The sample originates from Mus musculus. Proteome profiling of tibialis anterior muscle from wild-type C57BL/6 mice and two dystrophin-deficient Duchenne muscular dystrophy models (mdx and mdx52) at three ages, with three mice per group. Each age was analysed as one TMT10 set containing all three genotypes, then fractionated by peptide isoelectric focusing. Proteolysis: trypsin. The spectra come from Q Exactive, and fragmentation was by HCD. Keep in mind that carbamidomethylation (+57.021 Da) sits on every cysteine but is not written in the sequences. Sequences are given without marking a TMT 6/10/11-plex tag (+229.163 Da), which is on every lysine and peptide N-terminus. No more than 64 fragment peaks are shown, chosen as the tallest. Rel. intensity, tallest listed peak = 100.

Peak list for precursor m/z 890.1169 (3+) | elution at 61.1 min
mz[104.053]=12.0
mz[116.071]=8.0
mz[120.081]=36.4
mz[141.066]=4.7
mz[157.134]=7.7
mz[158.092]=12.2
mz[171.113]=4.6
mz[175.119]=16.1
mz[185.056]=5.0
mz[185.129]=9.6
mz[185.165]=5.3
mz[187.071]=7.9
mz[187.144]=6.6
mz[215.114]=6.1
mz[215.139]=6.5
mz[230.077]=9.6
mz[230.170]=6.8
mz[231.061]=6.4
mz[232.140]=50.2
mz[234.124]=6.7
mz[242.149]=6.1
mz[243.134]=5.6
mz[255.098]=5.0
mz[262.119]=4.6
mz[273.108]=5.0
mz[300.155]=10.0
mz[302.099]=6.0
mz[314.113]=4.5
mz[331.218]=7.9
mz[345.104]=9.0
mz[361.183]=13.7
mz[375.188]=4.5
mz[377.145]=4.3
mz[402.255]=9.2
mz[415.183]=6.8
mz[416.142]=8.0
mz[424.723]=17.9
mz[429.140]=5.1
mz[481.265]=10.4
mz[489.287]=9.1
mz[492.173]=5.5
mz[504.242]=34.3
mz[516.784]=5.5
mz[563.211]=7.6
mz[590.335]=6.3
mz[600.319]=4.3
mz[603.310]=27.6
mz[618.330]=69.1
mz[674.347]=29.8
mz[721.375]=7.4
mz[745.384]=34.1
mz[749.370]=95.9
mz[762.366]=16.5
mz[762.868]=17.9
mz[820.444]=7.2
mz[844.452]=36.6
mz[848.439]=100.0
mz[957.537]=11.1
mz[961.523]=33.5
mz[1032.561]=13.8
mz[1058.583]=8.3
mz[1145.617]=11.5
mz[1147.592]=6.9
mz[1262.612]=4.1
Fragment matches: 175.119 y1 +R; 232.140 y2 +G; 361.183 y3 +E; 504.242 y4 +E[+14.0157]; 603.310 y5 +V; 674.347 y6 +A; 745.384 y7 +A; 844.452 y8 +V; 957.537 y9 +I; 1058.583 y10 +T; 1145.617 y11 +S; 331.218 b1 +T; 402.255 b2 +A; 489.287 b3 +S; 618.330 b4 +E; 749.370 b5 +M; 848.439 b6 +V; 961.523 b7 +L; 1032.561 b8 +A; 1147.592 b9 +D; 1262.612 b10 +D; 158.092 y1-NH3; 215.114 y2-NH3; 600.319 b4-H2O; 590.335 a4; 721.375 a5; 820.444 a6; 157.134 LA-CO internal; 171.113 VA internal; 185.129 LA internal; 187.071 AD internal; 187.144 TI-CO internal; 215.139 TI internal; 230.077 DN internal; 231.061 DD internal; 234.124 NF-CO internal; 242.149 VAA internal; 243.134 VE[+14.0157] internal; 255.098 E[+14.0157]E-H2O internal; 262.119 NF internal; 273.108 E[+14.0157]E internal; 300.155 LAD internal; 302.099 ADD internal; 345.104 DDN internal; 377.145 DNF internal; 415.183 LADD internal; 416.142 ADDN internal; 492.173 DDNF internal; 104.053 imm M; 120.081 imm F; 230.170 tag ion
Best hit: TASEMVLADDNFSTIVAAVE[+14.0157]EGR (85%)
Precursor mass error: +0.9 ppm; Bonds covered: 21 of 22; Measured neutral mass: 2667.329 Da; Residues the ladder does not order: N11-F12